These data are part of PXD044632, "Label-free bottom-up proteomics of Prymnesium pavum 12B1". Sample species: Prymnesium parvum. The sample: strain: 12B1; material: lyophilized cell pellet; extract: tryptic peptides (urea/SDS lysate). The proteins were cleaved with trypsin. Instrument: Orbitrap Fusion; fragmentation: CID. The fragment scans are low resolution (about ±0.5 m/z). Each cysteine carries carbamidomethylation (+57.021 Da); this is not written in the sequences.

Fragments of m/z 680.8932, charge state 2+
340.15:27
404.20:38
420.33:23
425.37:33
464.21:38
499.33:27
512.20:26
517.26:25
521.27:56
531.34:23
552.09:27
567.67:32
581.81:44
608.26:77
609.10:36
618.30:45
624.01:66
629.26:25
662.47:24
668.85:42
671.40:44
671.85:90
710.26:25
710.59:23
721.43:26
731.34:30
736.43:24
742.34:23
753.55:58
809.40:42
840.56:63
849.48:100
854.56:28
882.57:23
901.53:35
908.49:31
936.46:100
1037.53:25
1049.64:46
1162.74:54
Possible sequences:
1. VVLLSGALSTLCK | 99%
Modifications: only the fixed ones | Theoretical neutral mass: 1359.7796 Da | Precursor error: -5.7 ppm | Bond coverage: 8 of 12 | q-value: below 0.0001 | From protein: Protein RFT1 homolog (AB1Y20_016735, A0AB34IC45) | Observed mass: 1359.772 Da | Order taken from the database: G6-A7, L11-K13
Annotation:
420.33  y3
425.37  b4
521.27  y4
581.81  y11(2+)
608.26  y5
609.10  y5 iso1
671.85  parent-H2O(2+)
721.43  y6
753.55  b8
840.56  b9
849.48  y8
936.46  y9
1049.64  y10
1162.74  y11